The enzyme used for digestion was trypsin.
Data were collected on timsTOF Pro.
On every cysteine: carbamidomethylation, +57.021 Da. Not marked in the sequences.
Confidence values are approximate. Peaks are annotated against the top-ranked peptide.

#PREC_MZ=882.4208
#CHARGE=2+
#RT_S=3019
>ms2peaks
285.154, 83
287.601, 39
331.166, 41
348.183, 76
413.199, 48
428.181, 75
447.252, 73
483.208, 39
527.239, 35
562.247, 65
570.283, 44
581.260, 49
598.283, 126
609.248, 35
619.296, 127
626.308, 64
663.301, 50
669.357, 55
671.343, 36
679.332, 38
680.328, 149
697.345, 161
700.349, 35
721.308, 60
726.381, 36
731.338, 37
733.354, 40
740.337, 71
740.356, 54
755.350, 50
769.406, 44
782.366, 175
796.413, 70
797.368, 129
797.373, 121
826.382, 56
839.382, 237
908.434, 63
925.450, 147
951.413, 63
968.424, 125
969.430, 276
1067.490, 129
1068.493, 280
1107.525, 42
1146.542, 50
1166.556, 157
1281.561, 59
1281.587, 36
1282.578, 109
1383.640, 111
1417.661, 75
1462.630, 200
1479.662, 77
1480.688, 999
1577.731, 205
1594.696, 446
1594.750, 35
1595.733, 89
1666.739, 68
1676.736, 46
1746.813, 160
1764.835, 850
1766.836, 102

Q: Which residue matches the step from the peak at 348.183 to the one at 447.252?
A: Here the gap is 99.069, a match for valine (V) with its residue mass of 99.068.

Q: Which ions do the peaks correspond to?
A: 285.154 b3 | 348.183 y3 | 413.199 PTDV internal | 447.252 y4 | 570.283 a6 | 581.260 b6-17 | 598.283 b6 | 619.296 y6 | 679.332 b7-18 | 680.328 b7-17 | 697.345 b7 | 731.338 y14-18^2+ | 740.356 y14^2+ | 782.366 y7 | 796.413 b8 | 797.373 y15^2+ | 839.382 y8 | 908.434 b9-17 | 925.450 b9 | 968.424 y9 | 1067.490 y10 | 1166.556 y11 | 1281.587 y12 | 1479.662 y14

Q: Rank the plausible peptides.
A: VANPTDVVEGYGDVSNK (prob. 0.99)